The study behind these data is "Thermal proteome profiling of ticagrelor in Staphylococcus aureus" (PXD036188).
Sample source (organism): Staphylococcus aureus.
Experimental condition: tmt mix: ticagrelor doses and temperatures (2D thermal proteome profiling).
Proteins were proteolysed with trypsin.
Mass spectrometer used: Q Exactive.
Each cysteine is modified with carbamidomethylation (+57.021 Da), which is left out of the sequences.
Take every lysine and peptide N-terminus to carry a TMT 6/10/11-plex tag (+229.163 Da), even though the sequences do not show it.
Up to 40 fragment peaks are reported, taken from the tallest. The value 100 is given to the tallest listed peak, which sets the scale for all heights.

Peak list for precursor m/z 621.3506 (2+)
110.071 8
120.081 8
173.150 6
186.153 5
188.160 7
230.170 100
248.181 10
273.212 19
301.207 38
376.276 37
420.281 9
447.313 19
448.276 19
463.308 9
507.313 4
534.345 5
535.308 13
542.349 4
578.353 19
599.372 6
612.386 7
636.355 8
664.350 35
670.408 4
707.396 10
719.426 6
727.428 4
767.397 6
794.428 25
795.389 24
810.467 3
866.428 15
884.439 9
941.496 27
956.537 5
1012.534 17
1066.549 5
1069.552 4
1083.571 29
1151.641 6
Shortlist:
  AFSEMAK: 0.99
Calculated mass: 1240.6891 Da | Explained intensity: 73% | Bond coverage: 6 of 6 | Measured neutral mass: 1240.687 Da
Peak labels: cleaved tag (230.170), b1 (301.207), y1 (376.276), b4 (664.350), y6 (941.496), y5 (794.428), b5 (795.389), a1 (273.212), y2 (447.313), b2 (448.276), y3 (578.353), b6 (866.428), b3 (535.308), y4 (707.396), a2 (420.281), a4 (636.355), imm F (120.081), a5 (767.397), a3 (507.313)